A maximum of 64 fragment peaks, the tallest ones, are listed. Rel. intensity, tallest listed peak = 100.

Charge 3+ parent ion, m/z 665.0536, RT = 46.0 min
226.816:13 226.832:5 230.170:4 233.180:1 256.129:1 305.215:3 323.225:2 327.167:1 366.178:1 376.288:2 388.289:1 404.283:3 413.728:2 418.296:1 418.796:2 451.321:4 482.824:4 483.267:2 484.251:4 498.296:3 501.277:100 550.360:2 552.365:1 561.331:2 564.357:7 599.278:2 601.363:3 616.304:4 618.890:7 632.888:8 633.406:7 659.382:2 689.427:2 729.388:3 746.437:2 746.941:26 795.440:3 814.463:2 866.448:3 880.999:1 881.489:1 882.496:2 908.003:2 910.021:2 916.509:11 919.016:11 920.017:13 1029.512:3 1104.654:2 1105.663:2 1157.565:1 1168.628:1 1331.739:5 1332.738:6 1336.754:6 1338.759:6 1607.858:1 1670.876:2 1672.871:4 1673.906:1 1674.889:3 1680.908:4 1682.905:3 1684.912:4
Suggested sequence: [+304.2071]-VK[+304.2071]QYHIDPSAAR (99%)
Mods: a TMTpro tag on the N-terminus and a TMTpro tag on K2
Molecular formula: C77[13C]14H147N21[15N]4O24
Error: -0.6 ppm
Bonds covered: 8 of 11
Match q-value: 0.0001
Source protein: DNA binding HTH domain-containing protein (Bd1238, Q6MNL0)
Location: 127-138
Taxon: Bdellovibrio bacteriovorus
Precursor neutral mass: 1992.139 Da
Order not shown by the fragments: P8-A11
What each peak is: y5+ 501.277 | y6+ +D 616.304 | y7+ +I 729.388 | y8+ +H 866.448 | y9+ +Y 1029.512 | y10+ +Q 1157.565 | y11++ +K[+304.2071] 795.440 | b1+ +[+304.2071]-V 404.283 | b2++ +K[+304.2071] 418.796 | b3++ +Q 482.824 | b4++ +Y 564.357 | b5++ +H 632.888 | b6++ +I 689.427 | b7++ +D 746.941 | b11++ 910.021 | y5-H2O+ 483.267 | y5-NH3+ 484.251 | y6-NH3+ 599.278 | a1+ 376.288 | prec-NH3+++ 659.382 | int. PSA 256.129 | int. PSAA 327.167 | int. HID 366.178 | intact tag 305.215

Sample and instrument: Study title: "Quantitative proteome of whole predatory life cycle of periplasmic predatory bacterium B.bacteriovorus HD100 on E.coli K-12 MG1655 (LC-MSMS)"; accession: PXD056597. Organism of origin: Bdellovibrio bacteriovorus HD100. Protease for the digest: trypsin. Mass spectrometer used: Orbitrap Fusion Lumos.